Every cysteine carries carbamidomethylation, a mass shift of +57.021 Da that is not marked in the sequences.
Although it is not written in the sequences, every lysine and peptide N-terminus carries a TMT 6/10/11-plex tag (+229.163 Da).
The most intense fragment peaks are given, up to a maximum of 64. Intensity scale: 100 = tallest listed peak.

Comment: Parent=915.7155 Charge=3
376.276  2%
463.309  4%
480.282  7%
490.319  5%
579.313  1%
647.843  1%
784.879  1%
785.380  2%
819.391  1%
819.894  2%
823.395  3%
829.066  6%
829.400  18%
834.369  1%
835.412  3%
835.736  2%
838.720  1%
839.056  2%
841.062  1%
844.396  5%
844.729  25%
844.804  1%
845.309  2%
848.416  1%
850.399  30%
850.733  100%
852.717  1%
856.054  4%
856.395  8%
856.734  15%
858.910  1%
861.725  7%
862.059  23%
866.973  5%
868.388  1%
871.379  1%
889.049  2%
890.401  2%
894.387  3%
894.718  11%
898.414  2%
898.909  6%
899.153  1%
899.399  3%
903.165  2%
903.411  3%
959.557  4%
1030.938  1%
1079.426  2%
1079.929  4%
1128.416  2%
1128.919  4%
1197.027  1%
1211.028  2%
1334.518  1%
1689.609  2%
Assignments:
mz,ion
376.276,y1
480.282,b4²⁺
490.319,y2
579.313,b6-H3PO4²⁺
647.843,b7-H3PO4²⁺
784.879,b9-H3PO4²⁺
785.380,b9-H3PO4²⁺+i
844.804,y11-H3PO4²⁺
845.309,y11-H3PO4²⁺+i
848.416,y5-CH4SO
868.388,b10-H3PO4²⁺
894.387,parent-CH4SO³⁺
959.557,b4
1128.416,b13²⁺
1128.919,b13²⁺+i
First choice: QKEDS(+79.97)EHCNS(+79.97)M(+15.99)CDNK
Confidence: 90%
Other possibilities: nothing close
Modified residues: phosphorylation on S5, phosphorylation on S10 and oxidation on M11
Formula: C94[13C]12H174N27[15N]3O44P2S3
Calculated mass: 2744.1251 Da
Share of listed intensity explained: 11%
Cleavages seen: 3 of 14
Source protein: Protein phosphatase PPM12, putative (PF3D7_0704800, Q8IC22)
Taxon: Plasmodium falciparum
Observed mass: 2744.125 Da

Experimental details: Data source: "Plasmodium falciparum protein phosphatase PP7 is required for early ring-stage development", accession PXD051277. The material is from Plasmodium falciparum 3D7. Experimental condition: strain: 3D7 DiCre PP7-HA:loxP; material: schizonts (saponin-lysed parasite pellet); medium: RPMI 1640 with Albumax II in human erythrocytes; extract: SMOAC phosphopeptide enrichment, basic reversed-phase fractionation; tmt channels: vehicle (DMSO) vs rapamycin-induced PP7 disruption, 5 each; fraction: fraction 4. The peptides come from proteins digested with trypsin. The measurements used Orbitrap Eclipse as the mass spectrometer and CID for fragmentation.